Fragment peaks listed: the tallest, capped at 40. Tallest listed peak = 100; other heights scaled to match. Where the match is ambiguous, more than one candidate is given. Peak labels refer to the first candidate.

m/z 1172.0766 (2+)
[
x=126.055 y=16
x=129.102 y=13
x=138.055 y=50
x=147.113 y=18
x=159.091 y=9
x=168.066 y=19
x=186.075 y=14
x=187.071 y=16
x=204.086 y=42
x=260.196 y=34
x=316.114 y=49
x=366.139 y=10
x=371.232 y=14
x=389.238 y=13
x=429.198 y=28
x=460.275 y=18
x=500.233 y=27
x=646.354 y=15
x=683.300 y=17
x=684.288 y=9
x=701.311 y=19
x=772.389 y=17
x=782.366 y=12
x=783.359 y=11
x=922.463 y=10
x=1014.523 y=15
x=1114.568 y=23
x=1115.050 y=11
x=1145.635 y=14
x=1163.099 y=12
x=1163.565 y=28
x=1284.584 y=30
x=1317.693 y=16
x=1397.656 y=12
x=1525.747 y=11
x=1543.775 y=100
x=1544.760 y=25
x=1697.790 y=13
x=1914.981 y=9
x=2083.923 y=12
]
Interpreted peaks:
y13	1543.775
b3	316.114
y2	260.196
precursor-NH3²⁺	1163.565
b4	429.198
b5	500.233
y20²⁺	1114.568
b7	701.311
y4	460.275
y1	147.113
y13²⁺	772.389
b7-H2O	683.300
b2	187.071
y11	1317.693
y18²⁺	1014.523
y5	646.354
y9	1145.635
y3-H2O	371.232
y3	389.238
y1-H2O	129.102
b16	1697.790
b8-H2O	782.366
y13-H2O	1525.747
b8-NH3	783.359
y16²⁺	922.463
imm W	159.091
b7-NH3	684.288
Shortlist:
1. DAELANSVPEGDRETLWAELK - 99%
PTMs: none
Calculated mass: 2342.1390 Da
Explained intensity: 69%
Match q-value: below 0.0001
Protein match: Trehalase (Treh, Q9JLT2)
Protein's organism: Mus musculus
Precursor neutral mass: 2342.139 Da

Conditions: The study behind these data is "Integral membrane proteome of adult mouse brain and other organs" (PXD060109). The analysed material came from Mus musculus. Conditions of this sample: genotype: wild type; material: intestine; extract: integral membrane fraction (carbonate-extracted); time: adult. The protease here was trypsin.